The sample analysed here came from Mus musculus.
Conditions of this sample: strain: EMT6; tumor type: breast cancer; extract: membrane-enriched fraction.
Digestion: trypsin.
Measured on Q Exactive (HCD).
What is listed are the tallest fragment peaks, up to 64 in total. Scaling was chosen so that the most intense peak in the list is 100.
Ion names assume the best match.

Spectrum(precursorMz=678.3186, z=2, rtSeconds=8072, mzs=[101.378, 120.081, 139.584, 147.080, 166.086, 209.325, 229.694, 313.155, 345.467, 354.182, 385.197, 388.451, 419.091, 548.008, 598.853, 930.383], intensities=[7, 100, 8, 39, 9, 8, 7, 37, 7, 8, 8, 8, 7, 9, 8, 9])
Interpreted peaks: imm(F) = 120.081, y2 = 313.155, y1 = 166.086, b10 = 930.383
Leading candidate: EQAEVGGMGALFF (high, 90%)
Mods: none
Formula: C61H90N14O19S
Calculated mass: 1354.6227 Da
Precursor mass error: -0.1 ppm
Backbone bonds with an ion: 3 of 12
Taxon: Mus musculus
Neutral mass: 1354.623 Da